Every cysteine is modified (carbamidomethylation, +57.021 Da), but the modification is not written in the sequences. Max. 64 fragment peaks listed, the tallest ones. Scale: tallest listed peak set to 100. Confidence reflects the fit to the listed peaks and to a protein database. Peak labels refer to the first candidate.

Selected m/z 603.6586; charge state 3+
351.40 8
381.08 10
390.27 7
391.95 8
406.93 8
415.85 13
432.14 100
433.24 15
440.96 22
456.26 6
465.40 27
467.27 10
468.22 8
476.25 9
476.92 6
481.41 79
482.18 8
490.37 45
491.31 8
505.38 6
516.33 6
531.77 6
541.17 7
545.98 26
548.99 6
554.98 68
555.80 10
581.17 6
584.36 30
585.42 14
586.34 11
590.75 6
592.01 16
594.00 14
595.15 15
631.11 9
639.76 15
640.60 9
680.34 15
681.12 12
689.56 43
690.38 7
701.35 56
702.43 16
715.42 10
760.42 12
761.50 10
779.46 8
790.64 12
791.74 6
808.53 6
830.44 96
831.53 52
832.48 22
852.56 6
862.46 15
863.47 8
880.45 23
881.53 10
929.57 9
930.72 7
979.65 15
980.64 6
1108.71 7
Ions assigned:
mz,ion
432.14,y4
701.35,y6 +VK(+42.01)
351.40,y6++
830.44,y7 +E
415.85,y7++
929.57,y8 +V
465.40,y8++
779.46,b7
880.45,b8 +T
440.96,b8++
979.65,b9 +V
490.37,b9++
554.98,b10++ +E
689.56,b12++ +VK(+42.01)
584.36,y5-H2O
456.26,y8-H2O++
592.01,y10-H2O++
476.25,b5-H2O
862.46,b8-H2O
481.41,b9-H2O++
545.98,b10-H2O++
680.34,b12-H2O++
433.24,y4 13C
585.42,y5-H2O 13C
702.43,y6 13C
831.53,y7 13C
863.47,b8-H2O 13C
881.53,b8 13C
930.72,y8 13C
980.64,b9 13C
Suggested sequence: VVHASDK(+42.01)TVEVK(+42.01)PGMK [low, 40%]

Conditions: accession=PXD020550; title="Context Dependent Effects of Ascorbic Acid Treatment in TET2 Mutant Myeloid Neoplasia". Sample: Homo sapiens. Digestion protease: trypsin. The measurements used LTQ Orbitrap Elite as the mass spectrometer and CID for fragmentation. Fragment masses are of low resolution, good to about 0.5 m/z.